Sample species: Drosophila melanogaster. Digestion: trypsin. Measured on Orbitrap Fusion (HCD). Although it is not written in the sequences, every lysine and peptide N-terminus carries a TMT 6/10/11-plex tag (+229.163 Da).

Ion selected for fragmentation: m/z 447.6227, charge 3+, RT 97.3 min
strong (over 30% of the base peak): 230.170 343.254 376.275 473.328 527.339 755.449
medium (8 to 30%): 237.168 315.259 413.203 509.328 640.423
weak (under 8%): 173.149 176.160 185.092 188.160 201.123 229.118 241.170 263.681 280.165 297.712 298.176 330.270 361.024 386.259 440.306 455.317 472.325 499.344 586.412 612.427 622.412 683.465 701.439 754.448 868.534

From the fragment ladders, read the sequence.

Precursor (3+) at m/z 447.6227: neutral mass 1339.846 Da.

y ions read from the C-terminal end; the starting point is water plus a proton (19.018):
y1 376.275: +357.257 = K(+229.16)
y2 473.328: +97.053 = P
y3 586.412: +113.084 = L/I
y4 701.439: +115.027 = D
What remains between the final y ion and the whole peptide (MH+)? 639.41 = a stretch of undetermined residues

Stepping through the b ions from the N-terminus, beginning from a proton (1.007):
b1 343.254: +342.247 = L/I with the terminal +229.16
b2 440.306: +97.052 = P
b3 527.339: +87.033 = S
b4 640.423: +113.084 = L/I
b5 755.449: +115.026 = D
b6 868.534: +113.085 = L/I
From the final b ion to the full peptide (MH+, water subtracted): 454.31 = a gap that may be K(+229.16) + P (this step gives no order)

For the matched peptide, LPSLDLPK, the calculated mass is 1339.848 Da. The ladders do not distinguish L from I.

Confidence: almost certain, 99%
Fragment assignments:
376.275: y1 +K
473.328: y2 +P
237.168: y2^2
586.412: y3 +L
701.439: y4 +D
343.254: b1 +L
440.306: b2 +P
527.339: b3 +S
640.423: b4 +L
755.449: b5 +D
868.534: b6 +L
455.317: y2-H2O
509.328: b3-H2O
622.412: b4-H2O
315.259: a1
499.344: a3
612.427: a4
185.092: int(PS)
201.123: int(SL)
229.118: int(LD)
280.165: int(PSL-H2O)
298.176: int(PSL)
413.203: int(PSLD)
230.170: cleaved tag